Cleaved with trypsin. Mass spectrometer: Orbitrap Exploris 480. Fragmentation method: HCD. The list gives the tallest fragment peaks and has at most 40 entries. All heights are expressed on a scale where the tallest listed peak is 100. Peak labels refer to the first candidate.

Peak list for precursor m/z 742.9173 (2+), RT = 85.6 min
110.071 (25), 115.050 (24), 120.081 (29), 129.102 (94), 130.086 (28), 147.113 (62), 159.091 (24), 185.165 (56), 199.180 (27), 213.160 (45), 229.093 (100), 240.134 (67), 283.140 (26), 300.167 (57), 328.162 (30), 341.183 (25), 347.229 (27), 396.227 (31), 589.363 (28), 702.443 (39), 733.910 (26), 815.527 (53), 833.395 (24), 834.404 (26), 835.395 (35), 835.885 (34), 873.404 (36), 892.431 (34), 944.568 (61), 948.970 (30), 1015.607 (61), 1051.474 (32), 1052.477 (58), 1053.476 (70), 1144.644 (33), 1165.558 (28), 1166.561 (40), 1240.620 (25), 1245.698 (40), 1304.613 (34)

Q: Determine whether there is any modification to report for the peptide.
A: Modified: yes (cyclisation to pyroglutamate on the N-terminus).

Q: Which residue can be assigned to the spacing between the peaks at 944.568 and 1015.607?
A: The separation is 71.039, consistent with alanine (A) at residue mass 71.037.

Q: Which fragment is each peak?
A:
| m/z | ion |
|---|---|
| 147.113 | y_1 |
| 347.229 | y_3 |
| 589.363 | y_5 |
| 702.443 | y_6 |
| 815.527 | y_7 |
| 944.568 | y_8 |
| 1015.607 | y_9 |
| 1144.644 | y_10 |
| 1245.698 | y_11 |
| 240.134 | b_2 |
| 341.183 | b_3 |
| 129.102 | y_1-18 |
| 130.086 | y_1-17 |
| 733.910 | parent-18^2 |

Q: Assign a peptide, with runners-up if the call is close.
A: (pyro)-QKTEAELLELTVK
Probability correct: 0.99
Next best: nothing close